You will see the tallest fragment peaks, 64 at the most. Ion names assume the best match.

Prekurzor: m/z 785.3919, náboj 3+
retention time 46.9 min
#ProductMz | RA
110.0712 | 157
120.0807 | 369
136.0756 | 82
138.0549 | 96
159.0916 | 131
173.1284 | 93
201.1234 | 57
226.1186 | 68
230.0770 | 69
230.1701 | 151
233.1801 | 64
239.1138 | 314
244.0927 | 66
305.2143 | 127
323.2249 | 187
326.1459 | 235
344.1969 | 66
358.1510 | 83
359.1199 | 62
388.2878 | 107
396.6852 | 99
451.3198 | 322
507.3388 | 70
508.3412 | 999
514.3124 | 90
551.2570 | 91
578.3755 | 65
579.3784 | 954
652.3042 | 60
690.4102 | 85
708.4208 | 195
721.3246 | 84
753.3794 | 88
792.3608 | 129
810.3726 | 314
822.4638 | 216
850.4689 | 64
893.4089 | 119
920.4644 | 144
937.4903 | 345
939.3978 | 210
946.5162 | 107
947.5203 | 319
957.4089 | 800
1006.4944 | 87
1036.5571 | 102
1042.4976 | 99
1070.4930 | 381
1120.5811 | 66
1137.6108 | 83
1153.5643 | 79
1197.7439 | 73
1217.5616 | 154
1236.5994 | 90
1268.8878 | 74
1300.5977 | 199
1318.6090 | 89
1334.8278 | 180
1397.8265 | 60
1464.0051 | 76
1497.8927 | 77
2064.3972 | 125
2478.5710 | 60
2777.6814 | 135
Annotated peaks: 451.3198 -> y1 +K(+304.21) | 508.3412 -> y2 +G | 579.3784 -> y3 +A | 708.4208 -> y4 +E | 822.4638 -> y5 +N | 937.4903 -> y6 +D | 1036.5571 -> y7 +V | 1137.6108 -> y8 +T | 239.1138 -> b2 +TH | 326.1459 -> b3 +S | 551.2570 -> b5 +PQ | 652.3042 -> b6 +T | 810.3726 -> b8 +SA | 957.4089 -> b9 +M(+15.99) | 1070.4930 -> b10 +L | 1217.5616 -> b11 +F | 1318.6090 -> b12 +T | 690.4102 -> y4-H2O | 920.4644 -> y6-NH3 | 1120.5811 -> y8-NH3 | 1006.4944 -> y16-NH3^2+ | 721.3246 -> b7-H2O | 792.3608 -> b8-H2O | 396.6852 -> b8-H2O^2+ | 893.4089 -> b9-CH4SO | 939.3978 -> b9-H2O | 1153.5643 -> b11-CH4SO | 1300.5977 -> b12-H2O | 1042.4976 -> a10 | 173.1284 -> internal TV-CO | 201.1234 -> internal TV | 226.1186 -> internal PQ | 230.0770 -> internal DN | 244.0927 -> internal NE | 359.1199 -> internal DNE | 110.0712 -> imm H | 120.0807 -> imm F | 305.2143 -> cleaved tag
Matches:
- THSPQTSAM(+15.99)LFTVDNEAGK(+304.21), high, 99%
Mods: oxidation on M9 and a TMTpro tag on K19
Formula: C94[13C]7H161N25[15N]2O35S
Monoisotopic mass: 2353.1545 Da
Precursor error: -0.3 ppm
Intensity explained: 75%
Backbone bonds with an ion: 15 of 18
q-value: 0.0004

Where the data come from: This sample is of Rattus norvegicus origin. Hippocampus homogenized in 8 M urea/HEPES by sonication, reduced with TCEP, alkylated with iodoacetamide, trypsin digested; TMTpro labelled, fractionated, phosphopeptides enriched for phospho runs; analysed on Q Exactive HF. Proteolysis was carried out with trypsin. MS used: Q Exactive HF.